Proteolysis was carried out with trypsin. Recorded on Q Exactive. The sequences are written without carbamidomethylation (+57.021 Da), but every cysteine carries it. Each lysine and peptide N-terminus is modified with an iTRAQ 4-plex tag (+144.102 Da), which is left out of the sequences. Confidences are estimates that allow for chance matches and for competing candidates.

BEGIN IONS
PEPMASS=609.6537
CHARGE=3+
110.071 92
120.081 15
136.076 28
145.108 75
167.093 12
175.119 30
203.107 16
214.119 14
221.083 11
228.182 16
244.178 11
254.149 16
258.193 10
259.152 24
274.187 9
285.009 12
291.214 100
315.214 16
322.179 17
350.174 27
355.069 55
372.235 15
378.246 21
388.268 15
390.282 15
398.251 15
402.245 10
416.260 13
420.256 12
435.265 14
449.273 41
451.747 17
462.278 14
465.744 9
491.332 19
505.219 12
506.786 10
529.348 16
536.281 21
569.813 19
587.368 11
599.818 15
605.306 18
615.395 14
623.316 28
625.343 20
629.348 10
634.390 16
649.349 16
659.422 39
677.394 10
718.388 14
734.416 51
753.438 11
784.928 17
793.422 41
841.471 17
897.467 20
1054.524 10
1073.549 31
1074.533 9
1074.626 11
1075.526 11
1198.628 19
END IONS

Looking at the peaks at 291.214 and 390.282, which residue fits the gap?
The gap comes to 99.068. The residue that fits is valine (V), residue mass 99.068.

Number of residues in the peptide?
The peptide is 14 residues long.

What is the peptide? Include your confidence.
VYESIGHYGGETVK (confidence 99%)

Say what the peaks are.
291.214	y(1)
110.071	H immonium
145.108	whole tag
734.416	y(6)
793.422	b(6)
1073.549	y(9)-H2O
623.316	b(4)
136.076	Y immonium
536.281	b(3)
491.332	y(3)
605.306	b(4)-H2O
390.282	y(2)
718.388	b(5)-H2O
244.178	b(1)
1075.526	b(8)-H2O
677.394	y(5)
1074.533	y(9)-NH3
465.744	b(7)²⁺
274.187	y(1)-NH3